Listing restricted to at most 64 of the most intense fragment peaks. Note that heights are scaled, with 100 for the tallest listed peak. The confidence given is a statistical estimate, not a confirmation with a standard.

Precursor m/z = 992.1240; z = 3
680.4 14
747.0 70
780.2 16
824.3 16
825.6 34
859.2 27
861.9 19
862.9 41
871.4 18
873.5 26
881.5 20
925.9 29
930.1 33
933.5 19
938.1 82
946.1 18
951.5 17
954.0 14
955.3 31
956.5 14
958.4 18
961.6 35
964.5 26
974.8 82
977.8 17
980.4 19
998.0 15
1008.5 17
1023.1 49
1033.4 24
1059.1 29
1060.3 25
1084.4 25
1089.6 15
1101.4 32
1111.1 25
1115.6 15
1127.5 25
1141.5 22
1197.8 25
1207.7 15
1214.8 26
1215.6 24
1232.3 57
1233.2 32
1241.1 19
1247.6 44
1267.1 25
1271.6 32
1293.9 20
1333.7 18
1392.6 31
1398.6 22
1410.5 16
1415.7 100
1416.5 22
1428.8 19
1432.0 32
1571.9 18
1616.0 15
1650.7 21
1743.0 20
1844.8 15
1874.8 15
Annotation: {"1101.4": "y10", "1214.8": "y11 +I", "1415.7": "y28 2+", "961.6": "b11", "1247.6": "b14 +NGD", "1232.3": "b26 2+", "1197.8": "y11-NH3", "933.5": "a11"}
Candidate: SGSSVSNAGDVNGDGLDDLIIGANYASDYK, toss-up, 60%

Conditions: The study's record names Bathymodiolus thermophilus and Bathymodiolus azoricus. Digestion: trypsin. Low-resolution MS/MS; allow 0.5 m/z on fragment masses.